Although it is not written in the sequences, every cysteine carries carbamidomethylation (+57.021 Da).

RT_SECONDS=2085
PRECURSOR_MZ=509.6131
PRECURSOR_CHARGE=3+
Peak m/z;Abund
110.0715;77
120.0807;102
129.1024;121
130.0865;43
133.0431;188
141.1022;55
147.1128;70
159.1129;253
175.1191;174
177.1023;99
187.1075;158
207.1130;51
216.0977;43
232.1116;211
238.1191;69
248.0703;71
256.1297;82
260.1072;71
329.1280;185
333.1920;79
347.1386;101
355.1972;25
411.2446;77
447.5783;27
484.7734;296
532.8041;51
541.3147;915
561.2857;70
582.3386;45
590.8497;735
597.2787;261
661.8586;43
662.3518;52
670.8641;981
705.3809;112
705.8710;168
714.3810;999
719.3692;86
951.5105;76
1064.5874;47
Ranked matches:
1) VSCVLSSNLRHVR: confident
Modified residues: only the fixed ones
Precursor error: +1.8 ppm
Matched intensity: 83%
Backbone bonds with an ion: 7 of 12
Residues the ladder does not order: S6-R10, H11-V12
Fragment annotation: 110.07 immonium H, 133.04 immonium C(cam), 159.11 a2, 175.12 y1, 187.11 b2, 232.11 CV-CO internal, 248.07 SC internal, 260.11 CV internal, 329.13 b3-H2O, 347.14 b3, 411.24 y3, 447.58 y11 3+, 484.77 y8 2+, 532.80 y9-NH3 2+, 541.31 y9 2+, 582.34 y10-NH3 2+, 590.85 y10 2+, 661.86 y11-H2O 2+, 662.35 y11-NH3 2+, 670.86 y11 2+, 705.38 y12-H2O 2+, 705.87 y12-NH3 2+, 714.38 y12 2+, 951.51 y8-NH3, 1064.59 y9-NH3

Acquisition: The sample originates from Homo sapiens. Conditions of this sample: strain: U2OS; extract: His10-SUMO-2 conjugate purification (denaturing). The digest was prepared with trypsin. Peptides were fragmented with HCD.